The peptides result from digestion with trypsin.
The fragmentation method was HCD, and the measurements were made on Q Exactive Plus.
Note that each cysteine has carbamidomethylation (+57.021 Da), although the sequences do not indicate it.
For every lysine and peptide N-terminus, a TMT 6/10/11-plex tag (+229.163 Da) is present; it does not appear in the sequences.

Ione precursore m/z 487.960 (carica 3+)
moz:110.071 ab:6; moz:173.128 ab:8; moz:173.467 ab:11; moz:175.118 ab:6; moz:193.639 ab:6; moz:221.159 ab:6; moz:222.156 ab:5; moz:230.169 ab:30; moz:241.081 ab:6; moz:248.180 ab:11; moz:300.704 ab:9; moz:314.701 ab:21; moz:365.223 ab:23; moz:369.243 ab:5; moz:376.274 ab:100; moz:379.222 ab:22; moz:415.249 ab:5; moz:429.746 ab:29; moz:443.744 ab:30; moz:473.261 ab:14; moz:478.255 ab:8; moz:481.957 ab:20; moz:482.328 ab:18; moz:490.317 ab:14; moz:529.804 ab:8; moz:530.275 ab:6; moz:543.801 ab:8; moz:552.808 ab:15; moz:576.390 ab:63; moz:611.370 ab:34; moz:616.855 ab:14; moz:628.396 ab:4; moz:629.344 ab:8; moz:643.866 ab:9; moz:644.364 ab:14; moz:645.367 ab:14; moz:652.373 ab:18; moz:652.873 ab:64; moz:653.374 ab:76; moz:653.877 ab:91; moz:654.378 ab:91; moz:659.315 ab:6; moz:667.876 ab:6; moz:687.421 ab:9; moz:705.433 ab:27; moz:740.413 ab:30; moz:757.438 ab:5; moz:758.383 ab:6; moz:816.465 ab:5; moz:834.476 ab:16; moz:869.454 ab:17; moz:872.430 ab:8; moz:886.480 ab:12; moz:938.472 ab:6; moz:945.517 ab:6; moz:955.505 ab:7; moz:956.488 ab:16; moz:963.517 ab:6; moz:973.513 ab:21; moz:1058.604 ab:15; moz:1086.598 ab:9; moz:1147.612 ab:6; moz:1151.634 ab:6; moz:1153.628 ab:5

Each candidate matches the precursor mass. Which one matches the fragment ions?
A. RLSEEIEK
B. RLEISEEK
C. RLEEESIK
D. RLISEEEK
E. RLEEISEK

The answer is C. b and y ions matched: 5 for A, 8 for B, 15 for C, 5 for D and 11 for E.

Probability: 99%
Assigned peaks:
m/z 376.274: y(1)
m/z 576.390: y(3)
m/z 705.433: y(4)
m/z 834.476: y(5)
m/z 963.517: y(6)
m/z 193.639: b(1)²⁺
m/z 628.396: b(3)
m/z 314.701: b(3)²⁺
m/z 757.438: b(4)
m/z 379.222: b(4)²⁺
m/z 886.480: b(5)
m/z 443.744: b(5)²⁺
m/z 973.513: b(6)
m/z 1086.598: b(7)
m/z 543.801: b(7)²⁺
m/z 687.421: y(4)-H2O
m/z 816.465: y(5)-H2O
m/z 473.261: y(6)-H2O²⁺
m/z 529.804: y(7)-H2O²⁺
m/z 482.328: b(2)-NH3
m/z 611.370: b(3)-NH3
m/z 740.413: b(4)-NH3
m/z 869.454: b(5)-NH3
m/z 955.505: b(6)-H2O
m/z 956.488: b(6)-NH3
m/z 478.255: b(6)-H2O²⁺
m/z 945.517: a(6)
m/z 1058.604: a(7)
m/z 481.957: precursor-H2O³⁺
m/z 230.169: cleaved tag